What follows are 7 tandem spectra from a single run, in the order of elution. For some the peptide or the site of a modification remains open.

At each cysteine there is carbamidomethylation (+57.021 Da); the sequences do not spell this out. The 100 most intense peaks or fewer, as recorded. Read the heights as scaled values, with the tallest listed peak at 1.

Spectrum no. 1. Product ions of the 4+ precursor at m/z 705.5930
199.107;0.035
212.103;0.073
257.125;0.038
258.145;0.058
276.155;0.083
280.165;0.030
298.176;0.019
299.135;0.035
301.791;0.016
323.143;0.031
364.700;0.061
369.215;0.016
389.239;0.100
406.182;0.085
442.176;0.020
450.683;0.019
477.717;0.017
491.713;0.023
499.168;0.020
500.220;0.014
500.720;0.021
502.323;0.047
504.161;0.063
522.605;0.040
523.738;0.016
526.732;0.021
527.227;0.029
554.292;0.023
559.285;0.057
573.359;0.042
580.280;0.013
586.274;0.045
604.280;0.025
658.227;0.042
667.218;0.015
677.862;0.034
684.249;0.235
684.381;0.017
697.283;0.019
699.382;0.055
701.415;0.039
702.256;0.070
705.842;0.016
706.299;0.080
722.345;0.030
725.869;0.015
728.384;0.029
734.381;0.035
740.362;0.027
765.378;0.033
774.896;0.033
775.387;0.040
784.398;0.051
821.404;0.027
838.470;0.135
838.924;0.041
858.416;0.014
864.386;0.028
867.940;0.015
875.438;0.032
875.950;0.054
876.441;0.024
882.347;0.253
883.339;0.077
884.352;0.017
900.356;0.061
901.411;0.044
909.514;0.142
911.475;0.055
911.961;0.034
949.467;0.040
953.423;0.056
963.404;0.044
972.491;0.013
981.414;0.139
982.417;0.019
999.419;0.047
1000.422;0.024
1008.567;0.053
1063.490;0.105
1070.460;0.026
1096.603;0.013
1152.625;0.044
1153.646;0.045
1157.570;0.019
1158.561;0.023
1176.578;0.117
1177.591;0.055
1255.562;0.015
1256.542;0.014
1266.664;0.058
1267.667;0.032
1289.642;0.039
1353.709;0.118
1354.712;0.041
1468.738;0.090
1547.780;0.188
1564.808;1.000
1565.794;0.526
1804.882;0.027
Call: NAHT(ph)PTPTVAGQPNSNGSVAHQAIIEK
Assignment confidence: 0.98
Molecular formula: C116H188N37O43P | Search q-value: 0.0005 | Protein match: Histone deacetylase interacting domain-containing protein (SMACR_05784, A0A8S8ZG17) | Position in protein: 413-439 | Observed mass: 2818.343 Da | Order not fixed by the main ion series: N1-H3, P5-T6, P7-T8, G11-Q12, G17-S18, E26-K27
Peaks accounted for: 276.16 is y2 | 389.24 is y3 | 502.32 is y4 | 573.36 is y5 | 701.42 is y6 | 838.47 is y7 | 280.17 is y7^3 | 909.51 is y8 | 1008.57 is y9 | 1152.63 is y11 | 1266.66 is y12 | 1353.71 is y13 | 734.38 is y14^2 | 1564.81 is y15 | 875.44 is y17^2 | 323.14 is b3 | 504.16 is b4 | 702.26 is b6 | 900.36 is b8 | 450.68 is b8^2 | 999.42 is b9 | 500.22 is b9^2 | 1070.46 is b10 | 1255.56 is b12 | 258.15 is y2-H2O | 684.38 is y6-NH3 | 725.87 is y14-NH3^2 | 1547.78 is y15-NH3 | 406.18 is b4-H3PO4 | 604.28 is b6-H3PO4 | 684.25 is b6-H2O | 882.35 is b8-H2O | 883.34 is b8-NH3 | 442.18 is b8-NH3^2 | 981.41 is b9-H2O | 491.71 is b9-NH3^2 | 972.49 is b10-H3PO4 | 526.73 is b10-H2O^2 | 527.23 is b10-NH3^2 | 1157.57 is b12-H3PO4 | 199.11 is int PT | 212.10 is int PN | 257.13 is int AGQ | 298.18 is int PTV | 299.14 is int PNS | 369.22 is int PTVA | 554.29 is int PTVAGQ | 982.42 is b9-H2O isotope | 1000.42 is b9 isotope | 1267.67 is y12 isotope | 1354.71 is y13 isotope

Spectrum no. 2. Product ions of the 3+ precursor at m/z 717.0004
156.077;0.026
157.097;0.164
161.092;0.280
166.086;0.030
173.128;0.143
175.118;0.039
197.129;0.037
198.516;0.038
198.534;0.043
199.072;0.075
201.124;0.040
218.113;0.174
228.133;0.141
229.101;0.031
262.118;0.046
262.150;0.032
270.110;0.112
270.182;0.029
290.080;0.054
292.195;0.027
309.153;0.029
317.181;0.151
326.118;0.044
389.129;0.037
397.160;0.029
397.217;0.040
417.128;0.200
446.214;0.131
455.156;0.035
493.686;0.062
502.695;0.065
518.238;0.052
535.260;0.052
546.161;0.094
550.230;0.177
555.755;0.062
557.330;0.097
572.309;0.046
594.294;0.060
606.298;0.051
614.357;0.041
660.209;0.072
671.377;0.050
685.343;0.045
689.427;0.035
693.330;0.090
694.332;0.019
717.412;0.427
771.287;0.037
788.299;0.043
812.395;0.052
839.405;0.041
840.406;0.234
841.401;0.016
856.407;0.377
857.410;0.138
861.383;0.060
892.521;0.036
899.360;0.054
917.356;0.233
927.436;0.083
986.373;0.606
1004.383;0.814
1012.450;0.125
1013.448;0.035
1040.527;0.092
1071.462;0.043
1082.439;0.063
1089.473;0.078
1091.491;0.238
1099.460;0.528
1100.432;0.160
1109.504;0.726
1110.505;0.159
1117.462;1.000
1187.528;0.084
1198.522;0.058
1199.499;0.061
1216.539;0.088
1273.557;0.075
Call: FNFHPVNPSPGDFSAAW(ox)SR
Assignment confidence: 0.75
Observed mass: 2147.979 Da
Peaks accounted for: 175.12 is y1 | 262.15 is y2 | 535.26 is y4 | 606.30 is y5 | 693.33 is y6 | 840.41 is y7 | 1012.45 is y9 | 1109.50 is y10 | 262.12 is b2 | 856.41 is b7 | 446.21 is y3-H2O | 518.24 is y4-NH3 | 1091.49 is y10-H2O | 270.11 is int PGD | 694.33 is y6 isotope | 857.41 is b7 isotope | 1013.45 is y9 isotope | 1110.51 is y10 isotope

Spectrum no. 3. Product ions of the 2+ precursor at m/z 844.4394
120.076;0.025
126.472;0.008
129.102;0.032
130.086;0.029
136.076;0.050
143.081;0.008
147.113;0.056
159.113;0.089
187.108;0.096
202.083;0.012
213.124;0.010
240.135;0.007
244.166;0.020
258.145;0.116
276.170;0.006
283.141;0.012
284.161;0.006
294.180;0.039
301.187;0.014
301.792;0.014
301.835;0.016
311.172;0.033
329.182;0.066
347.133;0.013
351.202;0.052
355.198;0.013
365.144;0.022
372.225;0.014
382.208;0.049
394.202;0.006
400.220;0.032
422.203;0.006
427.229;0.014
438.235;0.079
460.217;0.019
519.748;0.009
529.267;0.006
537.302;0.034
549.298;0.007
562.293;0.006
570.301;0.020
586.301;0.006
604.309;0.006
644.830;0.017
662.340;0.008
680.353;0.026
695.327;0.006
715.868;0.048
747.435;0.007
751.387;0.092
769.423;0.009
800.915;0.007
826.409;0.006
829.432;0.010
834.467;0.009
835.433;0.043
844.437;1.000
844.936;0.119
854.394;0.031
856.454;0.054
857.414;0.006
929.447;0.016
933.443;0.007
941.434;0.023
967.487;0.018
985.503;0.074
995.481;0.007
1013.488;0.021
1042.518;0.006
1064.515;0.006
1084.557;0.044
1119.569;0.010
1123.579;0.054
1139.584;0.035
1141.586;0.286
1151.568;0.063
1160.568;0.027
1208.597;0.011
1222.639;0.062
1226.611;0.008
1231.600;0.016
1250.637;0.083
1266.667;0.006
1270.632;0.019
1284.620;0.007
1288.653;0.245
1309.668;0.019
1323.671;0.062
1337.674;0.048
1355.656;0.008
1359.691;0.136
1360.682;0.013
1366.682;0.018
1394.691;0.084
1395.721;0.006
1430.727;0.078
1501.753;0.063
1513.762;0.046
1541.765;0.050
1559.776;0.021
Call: SVAAAFGVESPIVSGFK, carrying a sodium ion in place of a proton (+21.982 Da) at an undetermined site
Assignment confidence: 0.90
Protein match: 60S ribosomal protein L13 (SMACR_12601, A0A8S8ZXY5) | Position in protein: 150-166 | Observed mass: 1686.864 Da
Peaks accounted for: 147.11 is y1 | 294.18 is y2 | 351.20 is y3 | 438.24 is y4 | 537.30 is y5 | 747.44 is y7 | 834.47 is y8 | 985.50 is y9 | 1084.56 is y10 | 1141.59 is y11 | 1288.65 is y12 | 644.83 is y12^2 | 1359.69 is y13 | 680.35 is y13^2 | 1430.73 is y14 | 715.87 is y14^2 | 1501.75 is y15 | 751.39 is y15^2 | 800.92 is y16^2 | 187.11 is b2 | 258.15 is b3 | 329.18 is b4 | 400.22 is b5 | 604.31 is b7 | 854.39 is b9 | 941.43 is b10 | 1151.57 is b12 | 1250.64 is b13 | 1337.67 is b14 | 1394.69 is b15 | 1541.77 is b16 | 129.10 is y1-H2O | 130.09 is y1-NH3 | 276.17 is y2-H2O | 967.49 is y9-H2O | 1123.58 is y11-H2O | 562.29 is y11-H2O^2 | 1270.63 is y12-H2O | 240.14 is b3-H2O | 311.17 is b4-H2O | 382.21 is b5-H2O | 586.30 is b7-H2O | 159.11 is a2 | 301.19 is a4 | 372.23 is a5 | 826.41 is a9 | 1222.64 is a13 | 1309.67 is a14 | 1513.76 is a16 | 835.43 is precursor-H2O^2 | 844.44 is precursor^2 | 143.08 is int AA | 844.94 is precursor^2 isotope | 1360.68 is y13 isotope

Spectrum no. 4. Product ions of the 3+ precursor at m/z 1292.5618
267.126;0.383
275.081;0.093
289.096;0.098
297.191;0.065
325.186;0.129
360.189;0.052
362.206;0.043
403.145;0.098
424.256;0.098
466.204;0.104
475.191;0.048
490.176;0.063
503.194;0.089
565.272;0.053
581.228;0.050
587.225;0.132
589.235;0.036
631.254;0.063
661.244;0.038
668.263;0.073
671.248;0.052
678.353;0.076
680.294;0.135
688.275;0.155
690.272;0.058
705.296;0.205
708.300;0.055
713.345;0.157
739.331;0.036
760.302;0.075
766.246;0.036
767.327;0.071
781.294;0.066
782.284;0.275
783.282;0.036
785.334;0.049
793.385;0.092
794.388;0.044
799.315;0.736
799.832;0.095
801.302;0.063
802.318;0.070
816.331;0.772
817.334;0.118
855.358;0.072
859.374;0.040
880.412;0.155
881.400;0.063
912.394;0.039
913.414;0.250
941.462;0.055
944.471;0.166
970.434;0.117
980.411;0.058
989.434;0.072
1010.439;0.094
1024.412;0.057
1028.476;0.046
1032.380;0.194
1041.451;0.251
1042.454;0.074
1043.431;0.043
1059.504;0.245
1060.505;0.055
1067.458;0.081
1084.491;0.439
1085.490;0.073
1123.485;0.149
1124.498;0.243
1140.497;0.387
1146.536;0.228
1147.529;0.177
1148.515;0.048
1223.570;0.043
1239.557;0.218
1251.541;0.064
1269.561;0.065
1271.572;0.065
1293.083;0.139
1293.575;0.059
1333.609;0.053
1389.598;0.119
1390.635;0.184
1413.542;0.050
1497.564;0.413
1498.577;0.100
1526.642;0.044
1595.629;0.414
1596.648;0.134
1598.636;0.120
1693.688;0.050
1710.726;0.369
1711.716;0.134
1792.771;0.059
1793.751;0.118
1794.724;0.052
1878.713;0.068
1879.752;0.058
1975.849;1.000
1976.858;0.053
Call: LDNCQGQPGAVVSSDAEGNPSGGCQGWSN(deam)GGHVDVIFT via the M+1 peak
Assignment confidence: 0.85
Molecular formula: C160H240N48O61S2 | Protein match: Uncharacterized protein (SMACR_03638, A0A8S9A1L0) | Position in protein: 317-354 | Observed mass: 3874.664 Da (M+1 peak) | Order not fixed by the main ion series: L1-C4, P8-A10, S13-N19, P20-W27, G30-T38
Peaks accounted for: 944.47 is y9 | 1059.50 is y10 | 1146.54 is y11 | 1975.85 is y19 | 503.19 is b4 | 631.25 is b5 | 688.28 is b6 | 816.33 is b7 | 1041.45 is b10 | 1140.50 is b11 | 1239.56 is b12 | 362.21 is y3-H2O | 565.27 is y11-NH3^2 | 859.37 is y16-NH3^2 | 671.25 is b6-NH3 | 799.32 is b7-NH3 | 1024.41 is b10-NH3 | 1123.49 is b11-NH3 | 1710.73 is b17-H2O | 275.08 is int GGC | 325.19 is int PGAV | 403.15 is int SDAE | 424.26 is int PGAVV | 587.23 is int PSGGCQ | 817.33 is b7 isotope | 1042.45 is b10 isotope | 1060.51 is y10 isotope | 1124.50 is b11-NH3 isotope | 1147.53 is y11 isotope | 1711.72 is b17-H2O isotope | 1976.86 is y19 isotope

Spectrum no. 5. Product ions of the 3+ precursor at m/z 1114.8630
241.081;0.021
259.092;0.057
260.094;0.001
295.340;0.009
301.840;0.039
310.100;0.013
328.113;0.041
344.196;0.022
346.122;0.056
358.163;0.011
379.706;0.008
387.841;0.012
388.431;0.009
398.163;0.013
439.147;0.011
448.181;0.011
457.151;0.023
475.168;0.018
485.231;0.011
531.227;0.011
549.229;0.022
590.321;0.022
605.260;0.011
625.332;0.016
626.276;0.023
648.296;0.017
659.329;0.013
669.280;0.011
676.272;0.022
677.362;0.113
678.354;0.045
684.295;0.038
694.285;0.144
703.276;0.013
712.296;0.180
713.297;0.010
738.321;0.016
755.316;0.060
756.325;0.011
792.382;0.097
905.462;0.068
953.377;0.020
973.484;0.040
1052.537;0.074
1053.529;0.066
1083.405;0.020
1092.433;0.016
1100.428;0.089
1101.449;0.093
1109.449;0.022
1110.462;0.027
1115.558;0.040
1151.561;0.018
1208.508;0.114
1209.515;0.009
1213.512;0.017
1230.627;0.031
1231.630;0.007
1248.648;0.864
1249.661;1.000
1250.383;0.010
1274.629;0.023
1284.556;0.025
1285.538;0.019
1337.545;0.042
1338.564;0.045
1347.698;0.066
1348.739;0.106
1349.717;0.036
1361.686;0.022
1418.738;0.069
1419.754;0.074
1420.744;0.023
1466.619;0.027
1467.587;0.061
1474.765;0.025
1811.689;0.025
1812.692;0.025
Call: SGVGM(ox)TYPDGQVEESEEIAVPVFLDSGGTLSR
Assignment confidence: 0.90
Molecular formula: C143H224N36O54S | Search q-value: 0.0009 | Protein match: Peptidase A1 domain-containing protein (SMACR_03889, A0A8S8ZQ20) | Position in protein: 272-303 | Observed mass: 3341.567 Da | Order not fixed by the main ion series: S1-M5, P8-Q11, S15-E17, P21-V22, G27-R32
Peaks accounted for: 590.32 is y6 | 677.36 is y7 | 792.38 is y8 | 905.46 is y9 | 1052.54 is y10 | 1248.65 is y12 | 1347.70 is y13 | 1418.74 is y14 | 448.18 is b5 | 549.23 is b6 | 712.30 is b7 | 1109.45 is b11 | 1208.51 is b12 | 1337.55 is b13 | 1466.62 is b14 | 1811.69 is b17 | 1230.63 is y12-H2O | 485.23 is b6-CH4SO | 531.23 is b6-H2O | 648.30 is b7-CH4SO | 694.29 is b7-H2O | 1092.43 is b11-NH3 | 684.30 is a7 | 241.08 is int EE-H2O | 259.09 is int EE | 328.11 is int EES-H2O | 344.20 is int PVF | 346.12 is int EES | 398.16 is int PDGQ | 626.28 is int PDGQVE | 260.09 is int EE isotope | 713.30 is b7 isotope | 1110.46 is b11 isotope | 1209.52 is b12 isotope | 1231.63 is y12-H2O isotope | 1249.66 is y12 isotope | 1812.69 is b17 isotope

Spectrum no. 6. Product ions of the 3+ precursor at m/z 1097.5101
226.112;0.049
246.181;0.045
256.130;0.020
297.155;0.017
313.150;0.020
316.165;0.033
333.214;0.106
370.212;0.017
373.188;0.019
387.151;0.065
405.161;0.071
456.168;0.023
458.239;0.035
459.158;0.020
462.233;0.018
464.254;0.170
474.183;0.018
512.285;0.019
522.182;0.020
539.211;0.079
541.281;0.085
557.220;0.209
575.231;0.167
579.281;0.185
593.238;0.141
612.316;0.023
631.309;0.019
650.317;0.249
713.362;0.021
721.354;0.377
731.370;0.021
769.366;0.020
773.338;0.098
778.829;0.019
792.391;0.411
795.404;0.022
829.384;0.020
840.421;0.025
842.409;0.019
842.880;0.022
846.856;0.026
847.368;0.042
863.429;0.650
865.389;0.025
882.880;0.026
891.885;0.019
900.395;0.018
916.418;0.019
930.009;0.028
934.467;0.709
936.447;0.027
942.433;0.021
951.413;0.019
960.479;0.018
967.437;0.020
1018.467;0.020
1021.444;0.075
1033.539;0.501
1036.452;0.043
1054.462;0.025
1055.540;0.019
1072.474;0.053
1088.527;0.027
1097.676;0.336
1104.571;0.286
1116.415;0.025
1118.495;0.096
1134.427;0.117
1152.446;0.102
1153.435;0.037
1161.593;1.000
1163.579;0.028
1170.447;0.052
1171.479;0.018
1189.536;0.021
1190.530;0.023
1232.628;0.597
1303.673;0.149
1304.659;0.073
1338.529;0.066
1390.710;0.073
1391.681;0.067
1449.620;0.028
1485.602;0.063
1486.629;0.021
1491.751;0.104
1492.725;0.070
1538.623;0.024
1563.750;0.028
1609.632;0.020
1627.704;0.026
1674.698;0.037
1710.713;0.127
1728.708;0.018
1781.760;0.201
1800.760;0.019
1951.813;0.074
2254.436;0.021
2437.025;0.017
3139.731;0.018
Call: STSESTPT(ph)PTTPAFAATATSAAGAVAAAAADMSVK
Assignment confidence: 0.60
Competing matches: STSESTPTPTT(ph)PAFAATATSAAGAVAAAAADMSVK (prob. 0.20); STSESTPTPT(ph)TPAFAATATSAAGAVAAAAADMSVK (prob. 0.10)
The peaks do not settle the modification site.
Protein match: Glucose-6-phosphate 1-epimerase (SMACR_04833, A0A8S8ZRA4) | Position in protein: 117-151 | Observed mass: 3289.508 Da
Peaks accounted for (top candidate): 246.18 is y2 | 333.21 is y3 | 464.25 is y4 | 579.28 is y5 | 650.32 is y6 | 721.35 is y7 | 792.39 is y8 | 863.43 is y9 | 934.47 is y10 | 1033.54 is y11 | 1104.57 is y12 | 1161.59 is y13 | 1232.63 is y14 | 1303.67 is y15 | 1390.71 is y16 | 1491.75 is y17 | 405.16 is b4 | 593.24 is b6 | 1170.45 is b11 | 1485.60 is b14 | 387.15 is b4-H2O | 474.18 is b5-H2O | 575.23 is b6-H2O | 773.34 is b8-H3PO4 | 1072.47 is b11-H3PO4 | 1152.45 is b11-H2O | 1710.71 is b17-H2O | 1781.76 is b18-H2O | 316.17 is int PAF | 458.24 is int PAFAA

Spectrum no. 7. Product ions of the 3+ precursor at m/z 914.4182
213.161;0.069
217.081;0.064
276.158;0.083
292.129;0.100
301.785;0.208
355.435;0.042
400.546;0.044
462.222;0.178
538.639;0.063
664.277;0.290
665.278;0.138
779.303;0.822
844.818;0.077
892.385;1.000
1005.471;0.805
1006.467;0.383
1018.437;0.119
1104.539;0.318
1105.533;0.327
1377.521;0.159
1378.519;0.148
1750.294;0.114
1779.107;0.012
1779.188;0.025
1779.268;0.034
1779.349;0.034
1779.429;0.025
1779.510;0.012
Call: TDYQFSYIDEDFLVLIDSN(deam)GEEK
Assignment confidence: 0.90
Molecular formula: C123H177N25O46 | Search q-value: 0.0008 | Protein match: Eukaryotic translation initiation factor 5A (SMACR_01714, A0A8S9A1U8) | Position in protein: 94-116 | Observed mass: 2740.233 Da | Order not fixed by the main ion series: T1-D2, Y3-L13, S18-N19, G20-E21, E22-K23
Peaks accounted for: 276.16 is y2 | 462.22 is y4 | 664.28 is y6 | 779.30 is y7 | 892.39 is y8 | 1005.47 is y9 | 1104.54 is y10 | 217.08 is b2 | 213.16 is int LV | 292.13 is int YQ | 665.28 is y6 isotope | 1006.47 is y9 isotope | 1105.53 is y10 isotope

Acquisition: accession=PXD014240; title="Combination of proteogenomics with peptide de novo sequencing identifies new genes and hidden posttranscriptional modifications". The biological source of the sample is Sordaria macrospora. Proteins were proteolysed with trypsin.